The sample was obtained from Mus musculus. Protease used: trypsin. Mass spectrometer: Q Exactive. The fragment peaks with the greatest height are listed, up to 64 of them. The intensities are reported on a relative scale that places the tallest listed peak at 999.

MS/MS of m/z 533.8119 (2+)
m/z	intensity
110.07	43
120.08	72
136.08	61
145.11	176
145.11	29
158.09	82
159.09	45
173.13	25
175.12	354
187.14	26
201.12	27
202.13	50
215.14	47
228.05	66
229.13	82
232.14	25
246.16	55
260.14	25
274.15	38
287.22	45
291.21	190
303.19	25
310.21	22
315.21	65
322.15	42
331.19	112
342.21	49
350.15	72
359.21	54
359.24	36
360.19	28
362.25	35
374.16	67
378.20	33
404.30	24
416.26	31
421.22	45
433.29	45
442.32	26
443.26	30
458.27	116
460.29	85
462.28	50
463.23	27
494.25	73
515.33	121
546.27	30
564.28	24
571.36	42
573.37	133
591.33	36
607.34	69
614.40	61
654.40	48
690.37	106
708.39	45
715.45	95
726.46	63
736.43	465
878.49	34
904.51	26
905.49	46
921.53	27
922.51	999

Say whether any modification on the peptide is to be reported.
Yes, the peptide has an iTRAQ 4-plex tag on the N-terminus.

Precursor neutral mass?
1065.609 Da, obtained as 2 × (m/z − 1.00728).

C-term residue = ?
Arginine, symbol R.

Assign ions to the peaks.
* 736.43 = y6
* 175.12 = y1
* 145.11 = intact tag
* 573.37 = y5
* 331.19 = b1
* 690.37 = b4-H2O
* 460.29 = y4
* 158.09 = y1-NH3
* 229.13 = y2-NH3
* 494.25 = b2
* 607.34 = b3
* 136.08 = Imm-Y
* 246.16 = y2
* 342.21 = y3-NH3
* 159.09 = Imm-W
* 708.39 = b4
* 359.24 = y3
* 378.20 = YLT internal
* 443.26 = y4-NH3
* 360.19 = YLT-H2O internal
* 303.19 = a1

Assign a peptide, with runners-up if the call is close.
[+144.1021]-WYLTLAR - 0.99